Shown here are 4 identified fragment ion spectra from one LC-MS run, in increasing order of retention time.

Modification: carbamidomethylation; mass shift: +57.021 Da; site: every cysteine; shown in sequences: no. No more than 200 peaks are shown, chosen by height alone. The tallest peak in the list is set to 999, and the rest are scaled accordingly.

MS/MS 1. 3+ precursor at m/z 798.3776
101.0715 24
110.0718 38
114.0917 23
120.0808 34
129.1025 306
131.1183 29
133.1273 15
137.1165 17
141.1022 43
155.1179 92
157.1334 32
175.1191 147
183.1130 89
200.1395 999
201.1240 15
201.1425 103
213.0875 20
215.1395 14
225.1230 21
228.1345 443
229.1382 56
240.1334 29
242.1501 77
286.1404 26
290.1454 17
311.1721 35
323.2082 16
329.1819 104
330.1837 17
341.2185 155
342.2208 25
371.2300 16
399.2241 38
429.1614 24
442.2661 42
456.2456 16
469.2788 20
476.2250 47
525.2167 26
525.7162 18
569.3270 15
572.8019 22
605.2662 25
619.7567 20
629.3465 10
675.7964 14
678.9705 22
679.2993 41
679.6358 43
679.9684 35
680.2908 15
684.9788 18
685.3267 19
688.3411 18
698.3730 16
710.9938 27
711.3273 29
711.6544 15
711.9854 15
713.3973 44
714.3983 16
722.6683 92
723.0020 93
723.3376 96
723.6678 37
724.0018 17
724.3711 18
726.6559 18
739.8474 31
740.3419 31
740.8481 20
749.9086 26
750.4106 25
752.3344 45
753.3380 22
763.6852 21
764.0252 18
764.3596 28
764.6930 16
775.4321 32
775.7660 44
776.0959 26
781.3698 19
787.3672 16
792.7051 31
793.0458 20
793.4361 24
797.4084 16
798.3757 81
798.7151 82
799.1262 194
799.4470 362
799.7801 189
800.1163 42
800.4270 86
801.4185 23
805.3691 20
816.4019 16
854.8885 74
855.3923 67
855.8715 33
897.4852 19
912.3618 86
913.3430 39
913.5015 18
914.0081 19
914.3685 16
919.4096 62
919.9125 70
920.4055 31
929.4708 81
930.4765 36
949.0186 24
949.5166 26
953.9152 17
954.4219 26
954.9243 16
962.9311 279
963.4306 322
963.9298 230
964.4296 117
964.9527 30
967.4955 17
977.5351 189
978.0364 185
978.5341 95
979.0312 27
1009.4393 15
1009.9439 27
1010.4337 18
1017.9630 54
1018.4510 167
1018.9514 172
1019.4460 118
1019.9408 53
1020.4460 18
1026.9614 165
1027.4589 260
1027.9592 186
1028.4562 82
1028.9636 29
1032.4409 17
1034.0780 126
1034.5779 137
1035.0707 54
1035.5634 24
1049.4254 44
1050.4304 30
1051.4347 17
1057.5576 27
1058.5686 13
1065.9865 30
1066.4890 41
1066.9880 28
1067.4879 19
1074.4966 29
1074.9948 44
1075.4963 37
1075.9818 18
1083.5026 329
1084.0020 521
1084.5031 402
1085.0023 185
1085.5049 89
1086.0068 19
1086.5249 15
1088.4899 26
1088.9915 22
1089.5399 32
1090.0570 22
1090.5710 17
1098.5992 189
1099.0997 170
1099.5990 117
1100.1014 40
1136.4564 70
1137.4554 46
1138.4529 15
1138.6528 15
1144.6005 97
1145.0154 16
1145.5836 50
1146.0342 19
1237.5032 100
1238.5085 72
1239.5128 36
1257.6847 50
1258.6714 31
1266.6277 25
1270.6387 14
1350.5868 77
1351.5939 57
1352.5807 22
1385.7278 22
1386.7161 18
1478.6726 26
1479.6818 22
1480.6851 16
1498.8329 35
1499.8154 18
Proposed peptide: NILQSETEKLTSHCFEWDR (high, 99%)
Neutral mass: 2392.111 Da
Ions assigned:
101.0715: imm(Q)
110.0718: imm(H)
120.0808: imm(F)
175.1191: y1
200.1395: a2
201.1425: a2 iso1
215.1395: internal-LT
228.1345: b2
229.1382: b2 iso1
242.1501: internal-LQ
290.1454: y2
311.1721: internal-LQS-H2O
323.2082: b3-H2O
329.1819: internal-LQS
330.1837: internal-LQS iso1
341.2185: b3
342.2208: b3 iso1
371.2300: internal-EKL
442.2661: internal-ILQS
469.2788: b4
476.2250: y3
525.2167: y7²⁺
525.7162: y7²⁺ iso1
605.2662: y4
629.3465: b11²⁺
675.7964: y10²⁺
684.9788: y16³⁺
722.6683: y17³⁺
723.0020: y17³⁺ iso1
723.3376: y17³⁺ iso2
723.6678: y17³⁺ iso3
739.8474: y11²⁺
752.3344: y5
753.3380: y5 iso1
792.7051: parent-NH3³⁺
793.0458: parent-NH3³⁺ iso1
798.3757: parent³⁺
798.7151: parent³⁺ iso1
854.8885: y13²⁺
855.3923: y13²⁺ iso1
912.3618: y6
919.4096: y14²⁺
919.9125: y14²⁺ iso1
953.9152: y15-H2O²⁺
954.4219: y15-NH3²⁺
954.9243: y15-NH3²⁺ iso1
962.9311: y15²⁺
963.4306: y15²⁺ iso1
963.9298: y15²⁺ iso2
964.4296: y15²⁺ iso3
1017.9630: y16-H2O²⁺
1018.4510: y16-NH3²⁺
1018.9514: y16-NH3²⁺ iso1
1019.4460: y16-NH3²⁺ iso2
1019.9408: y16-NH3²⁺ iso3
1026.9614: y16²⁺
1027.4589: y16²⁺ iso1
1027.9592: y16²⁺ iso2
1028.4562: y16²⁺ iso3
1049.4254: y7
1050.4304: y7 iso1
1051.4347: y7 iso2
1074.4966: y17-H2O²⁺
1074.9948: y17-NH3²⁺
1075.4963: y17-NH3²⁺ iso1
1083.5026: y17²⁺
1084.0020: y17²⁺ iso1
1084.5031: y17²⁺ iso2
1085.0023: y17²⁺ iso3
1136.4564: y8
1137.4554: y8 iso1
1138.4529: y8 iso2
1237.5032: y9
1238.5085: y9 iso1
1239.5128: y9 iso2
1257.6847: b11
1350.5868: y10
1351.5939: y10 iso1
1478.6726: y11
1479.6818: y11 iso1
1480.6851: y11 iso2

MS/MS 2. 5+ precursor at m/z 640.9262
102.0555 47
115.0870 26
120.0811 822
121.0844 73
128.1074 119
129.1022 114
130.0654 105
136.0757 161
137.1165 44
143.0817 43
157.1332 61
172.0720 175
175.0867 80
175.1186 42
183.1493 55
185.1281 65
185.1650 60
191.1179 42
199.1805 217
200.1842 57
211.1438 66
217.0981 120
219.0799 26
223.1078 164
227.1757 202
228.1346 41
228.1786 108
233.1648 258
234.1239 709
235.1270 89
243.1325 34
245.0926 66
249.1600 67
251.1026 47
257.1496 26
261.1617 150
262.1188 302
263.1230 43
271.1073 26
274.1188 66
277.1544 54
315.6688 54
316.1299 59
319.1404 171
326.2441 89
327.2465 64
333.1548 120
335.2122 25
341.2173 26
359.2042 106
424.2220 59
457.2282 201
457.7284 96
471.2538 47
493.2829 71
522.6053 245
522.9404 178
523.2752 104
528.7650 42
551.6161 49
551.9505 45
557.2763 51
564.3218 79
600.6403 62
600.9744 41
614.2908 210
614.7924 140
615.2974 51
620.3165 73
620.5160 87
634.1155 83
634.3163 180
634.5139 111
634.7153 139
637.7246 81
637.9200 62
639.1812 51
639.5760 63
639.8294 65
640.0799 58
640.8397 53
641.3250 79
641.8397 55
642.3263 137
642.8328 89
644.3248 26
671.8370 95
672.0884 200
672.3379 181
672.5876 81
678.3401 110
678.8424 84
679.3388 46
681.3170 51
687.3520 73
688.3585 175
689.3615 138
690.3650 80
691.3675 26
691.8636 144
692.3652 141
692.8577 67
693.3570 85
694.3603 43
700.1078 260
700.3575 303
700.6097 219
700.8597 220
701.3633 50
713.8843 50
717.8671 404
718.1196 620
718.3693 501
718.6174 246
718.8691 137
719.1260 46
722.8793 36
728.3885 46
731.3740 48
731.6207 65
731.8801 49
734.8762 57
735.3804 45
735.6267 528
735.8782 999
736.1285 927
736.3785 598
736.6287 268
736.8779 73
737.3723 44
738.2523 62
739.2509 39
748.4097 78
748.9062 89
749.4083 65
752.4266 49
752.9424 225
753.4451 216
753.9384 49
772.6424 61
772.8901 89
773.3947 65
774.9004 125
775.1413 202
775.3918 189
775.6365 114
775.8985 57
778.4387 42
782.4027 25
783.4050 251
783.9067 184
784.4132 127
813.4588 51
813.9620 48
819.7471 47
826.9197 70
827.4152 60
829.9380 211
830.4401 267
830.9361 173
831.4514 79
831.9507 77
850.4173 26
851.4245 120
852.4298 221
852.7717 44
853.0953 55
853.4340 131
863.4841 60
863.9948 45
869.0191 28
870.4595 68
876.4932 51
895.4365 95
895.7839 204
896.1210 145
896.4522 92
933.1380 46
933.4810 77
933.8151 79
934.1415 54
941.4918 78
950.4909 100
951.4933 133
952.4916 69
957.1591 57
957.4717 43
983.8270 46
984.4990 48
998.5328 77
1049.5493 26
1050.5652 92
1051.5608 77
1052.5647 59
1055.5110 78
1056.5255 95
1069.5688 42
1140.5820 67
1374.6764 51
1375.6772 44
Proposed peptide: NFAALEVLREEEFSPLKNAEPADRDSPR (high, 99%)
Neutral mass: 3199.595 Da
Ions assigned:
102.0555: imm(E)
120.0811: imm(F)
121.0844: imm(F) iso1
175.1186: y1
234.1239: a2
235.1270: a2 iso1
245.0926: b2-NH3
262.1188: b2
263.1230: b2 iso1
315.6688: y5²⁺
316.1299: b3-NH3
333.1548: b3
359.2042: y3
457.2282: y8²⁺
457.7284: y8²⁺ iso1
522.6053: y14³⁺
522.9404: y14³⁺ iso1
523.2752: y14³⁺ iso2
551.6161: y15³⁺
551.9505: y15³⁺ iso1
557.2763: y10²⁺
600.6403: y16³⁺
600.9744: y16³⁺ iso1
614.2908: y11²⁺
614.7924: y11²⁺ iso1
615.2974: y11²⁺ iso2
678.3401: y12²⁺
678.8424: y12²⁺ iso1
679.3388: y12²⁺ iso2
734.8762: y13²⁺
735.3804: y13²⁺ iso1
774.9004: b13²⁺
783.4050: y14²⁺
783.9067: y14²⁺ iso1
784.4132: y14²⁺ iso2
826.9197: y15²⁺
827.4152: y15²⁺ iso1
852.4298: y22³⁺
852.7717: y22³⁺ iso1
895.4365: y23³⁺
933.1380: y24³⁺

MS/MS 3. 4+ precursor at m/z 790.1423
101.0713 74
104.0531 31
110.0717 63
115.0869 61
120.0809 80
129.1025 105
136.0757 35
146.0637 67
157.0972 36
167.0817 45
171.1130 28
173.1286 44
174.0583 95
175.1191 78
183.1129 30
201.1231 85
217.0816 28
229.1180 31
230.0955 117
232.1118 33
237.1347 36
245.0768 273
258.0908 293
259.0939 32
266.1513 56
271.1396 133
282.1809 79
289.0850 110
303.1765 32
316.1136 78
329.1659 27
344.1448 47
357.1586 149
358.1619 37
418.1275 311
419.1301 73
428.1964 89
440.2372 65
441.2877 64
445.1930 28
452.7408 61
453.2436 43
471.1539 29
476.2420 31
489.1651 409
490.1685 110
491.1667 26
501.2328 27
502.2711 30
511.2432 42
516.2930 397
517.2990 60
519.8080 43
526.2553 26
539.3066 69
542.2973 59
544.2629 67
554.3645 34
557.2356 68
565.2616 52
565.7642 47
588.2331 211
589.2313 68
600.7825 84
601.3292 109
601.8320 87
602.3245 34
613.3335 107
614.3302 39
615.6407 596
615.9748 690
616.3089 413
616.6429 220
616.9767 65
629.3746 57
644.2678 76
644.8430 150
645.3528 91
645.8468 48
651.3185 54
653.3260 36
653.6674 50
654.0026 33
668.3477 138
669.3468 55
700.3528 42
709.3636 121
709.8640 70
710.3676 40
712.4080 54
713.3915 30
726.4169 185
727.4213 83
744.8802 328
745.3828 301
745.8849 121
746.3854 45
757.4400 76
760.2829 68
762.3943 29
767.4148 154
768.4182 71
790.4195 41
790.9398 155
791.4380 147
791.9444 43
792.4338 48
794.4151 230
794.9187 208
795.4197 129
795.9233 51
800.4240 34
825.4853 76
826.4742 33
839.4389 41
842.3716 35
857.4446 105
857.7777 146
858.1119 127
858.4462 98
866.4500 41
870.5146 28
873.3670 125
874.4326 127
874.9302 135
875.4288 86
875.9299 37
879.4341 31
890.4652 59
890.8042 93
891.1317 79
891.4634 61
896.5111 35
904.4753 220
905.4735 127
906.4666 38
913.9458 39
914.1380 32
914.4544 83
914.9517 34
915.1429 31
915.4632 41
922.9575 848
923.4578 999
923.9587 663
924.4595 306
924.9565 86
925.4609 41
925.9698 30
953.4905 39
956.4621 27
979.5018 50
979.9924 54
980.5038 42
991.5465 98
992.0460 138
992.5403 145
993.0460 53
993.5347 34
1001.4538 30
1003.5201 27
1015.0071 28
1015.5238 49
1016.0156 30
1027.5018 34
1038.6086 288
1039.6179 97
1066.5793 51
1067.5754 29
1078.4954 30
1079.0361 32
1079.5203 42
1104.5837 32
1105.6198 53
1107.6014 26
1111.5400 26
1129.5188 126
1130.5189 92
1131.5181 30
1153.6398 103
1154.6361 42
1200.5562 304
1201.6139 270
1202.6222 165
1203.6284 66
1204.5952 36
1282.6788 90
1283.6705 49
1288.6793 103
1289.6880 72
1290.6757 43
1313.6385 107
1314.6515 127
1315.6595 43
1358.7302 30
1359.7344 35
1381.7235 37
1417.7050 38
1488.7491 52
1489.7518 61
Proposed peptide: [+42.0106]-MDEAVGDLKQALPCVAESPTVHVEVHQR (high, 99%)
Neutral mass: 3156.540 Da
Ions assigned:
101.0713: imm(Q)
104.0531: imm(M)
110.0717: imm(H)
129.1025: internal-VG-CO
146.0637: a1
157.0972: internal-VG
171.1130: internal-AV
173.1286: internal-TV-CO
174.0583: b1
175.1191: y1
183.1129: internal-TV-H2O
201.1231: internal-TV
217.0816: internal-ES
229.1180: internal-DL
230.0955: internal-PC-CO
237.1347: internal-VH
245.0768: internal-DE
258.0908: internal-PC
259.0939: internal-PC iso1
282.1809: internal-ALP
289.0850: b2
303.1765: y2
316.1136: internal-DEA
357.1586: internal-PCV
358.1619: internal-PCV iso1
418.1275: b3
419.1301: b3 iso1
428.1964: internal-PCVA
440.2372: y3
452.7408: y7²⁺
453.2436: y7²⁺ iso1
471.1539: b4-H2O
489.1651: b4
490.1685: b4 iso1
501.2328: b9²⁺
502.2711: y8²⁺
539.3066: y4
557.2356: internal-PCVAE
565.2616: b10²⁺
565.7642: b10²⁺ iso1
588.2331: b5
589.2313: b5 iso1
600.7825: b11²⁺
601.3292: y10²⁺
601.8320: y10²⁺ iso1
615.6407: y16³⁺
615.9748: y16³⁺ iso1
616.3089: y16³⁺ iso2
616.6429: y16³⁺ iso3
644.2678: internal-PCVAES
644.8430: y11²⁺
651.3185: y5-NH3
668.3477: y5
669.3468: y5 iso1
700.3528: y12-H2O²⁺
709.3636: y12²⁺
709.8640: y12²⁺ iso1
710.3676: y12²⁺ iso2
744.8802: y13²⁺
745.3828: y13²⁺ iso1
745.8849: y13²⁺ iso2
746.3854: y13²⁺ iso3
760.2829: b7
762.3943: y20³⁺
767.4148: y6
768.4182: y6 iso1
794.4151: y14²⁺
794.9187: y14²⁺ iso1
795.4197: y14²⁺ iso2
795.9233: y14²⁺ iso3
857.4446: y23³⁺
857.7777: y23³⁺ iso1
858.1119: y23³⁺ iso2
858.4462: y23³⁺ iso3
873.3670: b8
874.4326: y15²⁺
874.9302: y15²⁺ iso1
875.4288: y15²⁺ iso2
875.9299: y15²⁺ iso3
890.4652: y24³⁺
890.8042: y24³⁺ iso1
891.1317: y24³⁺ iso2
891.4634: y24³⁺ iso3
904.4753: y7
905.4735: y7 iso1
913.9458: y16-H2O²⁺
914.1380: y25³⁺
914.4544: y16-H2O²⁺ iso1
914.9517: y16-H2O²⁺ iso2
922.9575: y16²⁺
923.4578: y16²⁺ iso1
923.9587: y16²⁺ iso2
924.4595: y16²⁺ iso3
979.5018: y17²⁺
1001.4538: b9
1104.5837: y9
1129.5188: b10
1130.5189: b10 iso1
1131.5181: b10 iso2
1200.5562: b11
1288.6793: y11
1289.6880: y11 iso1
1313.6385: b12
1314.6515: b12 iso1
1315.6595: b12 iso2
1488.7491: y13
1489.7518: y13 iso1

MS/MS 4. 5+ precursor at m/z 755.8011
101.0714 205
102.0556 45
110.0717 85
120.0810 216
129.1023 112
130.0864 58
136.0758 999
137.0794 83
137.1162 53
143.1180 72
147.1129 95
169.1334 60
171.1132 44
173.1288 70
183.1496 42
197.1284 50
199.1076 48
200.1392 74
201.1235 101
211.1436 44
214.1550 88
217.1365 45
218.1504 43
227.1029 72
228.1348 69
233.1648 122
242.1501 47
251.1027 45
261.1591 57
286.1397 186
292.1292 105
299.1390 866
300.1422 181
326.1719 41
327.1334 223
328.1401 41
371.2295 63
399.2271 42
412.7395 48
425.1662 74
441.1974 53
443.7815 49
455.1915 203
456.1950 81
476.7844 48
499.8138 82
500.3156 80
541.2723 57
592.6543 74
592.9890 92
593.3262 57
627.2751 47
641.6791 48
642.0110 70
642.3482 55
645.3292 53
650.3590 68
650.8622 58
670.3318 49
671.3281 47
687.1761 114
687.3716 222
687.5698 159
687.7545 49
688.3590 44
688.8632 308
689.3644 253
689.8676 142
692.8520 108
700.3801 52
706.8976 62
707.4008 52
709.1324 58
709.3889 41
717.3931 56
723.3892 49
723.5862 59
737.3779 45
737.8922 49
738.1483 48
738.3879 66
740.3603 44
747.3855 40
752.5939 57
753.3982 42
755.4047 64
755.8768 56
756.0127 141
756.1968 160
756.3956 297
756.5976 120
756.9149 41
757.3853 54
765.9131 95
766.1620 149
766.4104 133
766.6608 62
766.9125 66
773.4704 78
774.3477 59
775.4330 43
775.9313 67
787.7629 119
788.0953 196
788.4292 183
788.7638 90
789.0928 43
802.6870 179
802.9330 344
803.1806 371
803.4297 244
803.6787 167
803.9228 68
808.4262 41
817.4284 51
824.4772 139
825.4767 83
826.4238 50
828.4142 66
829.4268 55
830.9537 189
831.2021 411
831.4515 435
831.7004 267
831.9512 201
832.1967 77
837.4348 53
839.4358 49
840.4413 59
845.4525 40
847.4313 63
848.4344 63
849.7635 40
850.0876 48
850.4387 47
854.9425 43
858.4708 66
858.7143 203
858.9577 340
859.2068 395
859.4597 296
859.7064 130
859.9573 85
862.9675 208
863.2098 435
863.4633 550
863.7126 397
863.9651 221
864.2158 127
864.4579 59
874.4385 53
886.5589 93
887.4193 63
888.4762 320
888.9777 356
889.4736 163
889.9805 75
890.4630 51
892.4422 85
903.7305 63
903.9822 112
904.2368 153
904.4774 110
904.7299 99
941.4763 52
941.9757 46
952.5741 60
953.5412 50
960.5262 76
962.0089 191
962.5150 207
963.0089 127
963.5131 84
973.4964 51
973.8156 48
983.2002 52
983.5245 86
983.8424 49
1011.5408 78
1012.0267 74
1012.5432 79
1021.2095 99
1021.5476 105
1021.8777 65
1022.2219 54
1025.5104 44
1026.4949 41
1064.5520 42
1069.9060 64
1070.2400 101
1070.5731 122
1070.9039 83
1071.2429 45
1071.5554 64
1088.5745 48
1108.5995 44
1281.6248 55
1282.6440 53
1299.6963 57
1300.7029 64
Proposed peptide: YYQLFLDSLRDPNKVFPEHIGEDVLRPAMLAK (fairly high, 90%)
Neutral mass: 3773.969 Da
Ions assigned:
101.0714: imm(Q)
102.0556: imm(E)
110.0717: imm(H)
120.0810: imm(F)
129.1023: y1-H2O
130.0864: y1-NH3
136.0758: imm(Y)
137.0794: imm(Y) iso1
147.1129: y1
200.1392: y2-H2O
201.1235: y2-NH3
218.1504: y2
299.1390: a2
300.1422: a2 iso1
327.1334: b2
328.1401: b2 iso1
455.1915: b3
456.1950: b3 iso1
499.8138: y9²⁺
500.3156: y9²⁺ iso1
592.6543: y16³⁺
592.9890: y16³⁺ iso1
593.3262: y16³⁺ iso2
641.6791: y17³⁺
642.0110: y17³⁺ iso1
642.3482: y17³⁺ iso2
650.3590: y12²⁺
650.8622: y12²⁺ iso1
706.8976: y13²⁺
707.4008: y13²⁺ iso1
717.3931: y19³⁺
747.3855: b12-H2O²⁺
775.4330: y14²⁺
775.9313: y14²⁺ iso1
787.7629: y21³⁺
788.0953: y21³⁺ iso1
788.4292: y21³⁺ iso2
788.7638: y21³⁺ iso3
830.9537: y15-H2O²⁺
888.4762: y16²⁺
888.9777: y16²⁺ iso1
889.4736: y16²⁺ iso2
889.9805: y16²⁺ iso3
962.0089: y17²⁺
962.5150: y17²⁺ iso1
963.0089: y17²⁺ iso2
963.5131: y17²⁺ iso3
983.2002: y26³⁺
1011.5408: y18²⁺
1069.9060: y28³⁺
1070.2400: y28³⁺ iso1
1070.5731: y28³⁺ iso2
1070.9039: y28³⁺ iso3
1282.6440: b10-NH3

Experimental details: The sample under study is from Homo sapiens. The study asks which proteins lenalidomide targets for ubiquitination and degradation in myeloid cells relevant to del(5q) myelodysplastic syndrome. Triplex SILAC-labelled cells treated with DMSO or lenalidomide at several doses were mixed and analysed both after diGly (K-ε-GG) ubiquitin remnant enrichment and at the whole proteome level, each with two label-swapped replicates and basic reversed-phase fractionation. The sample: extract: whole proteome; method: triplex SILAC (light/medium/heavy), basic reversed-phase fractionation, Q Exactive; silac mix: light DMSO, medium lenalidomide 1 uM, heavy lenalidomide 10 uM; fraction: 09. Digestion was done with trypsin. Peptide fragmentation: HCD.